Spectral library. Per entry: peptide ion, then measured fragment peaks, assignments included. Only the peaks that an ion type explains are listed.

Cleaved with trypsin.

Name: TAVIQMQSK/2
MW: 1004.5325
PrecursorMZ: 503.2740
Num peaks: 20
72.082 375 V immonium
74.061 146 a1
84.045 118 Q-NH3 immonium
84.081 104 K-NH3 immonium
86.097 230 L/I immonium
101.072 160 Q immonium
129.103 120 y1-H2O
145.097 999 a2
173.092 643 b2
185.165 216 internal VI-CO
213.161 42 internal VI
234.145 65 y2
242.149 45 internal IQ
272.161 168 b3
341.219 36 internal VIQ
362.203 41 y3
493.247 196 y4
604.279 102 y5-NH3
621.306 233 y5
734.387 255 y6
How sure: almost certain, 99%

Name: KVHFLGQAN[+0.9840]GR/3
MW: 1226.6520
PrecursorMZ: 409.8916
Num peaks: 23
86.097 797 L/I immonium
101.071 66 Q immonium
110.072 412 H immonium
120.081 999 F immonium
143.118 733 internal LG-CO
171.113 138 internal LG
175.119 122 y1
186.088 29 internal GQ
215.115 46 y2-NH3
232.141 834 y2
237.136 55 internal VH
285.134 158 internal HF
293.632 28 y6-NH3²⁺
341.705 58 b6²⁺
347.168 364 y3
348.204 70 b3-NH3
365.228 269 b3
418.203 490 y4
495.271 159 b4-NH3
512.298 232 b4
529.236 60 y5-NH3
546.266 85 y5
603.286 578 y6
How sure: almost certain, 99%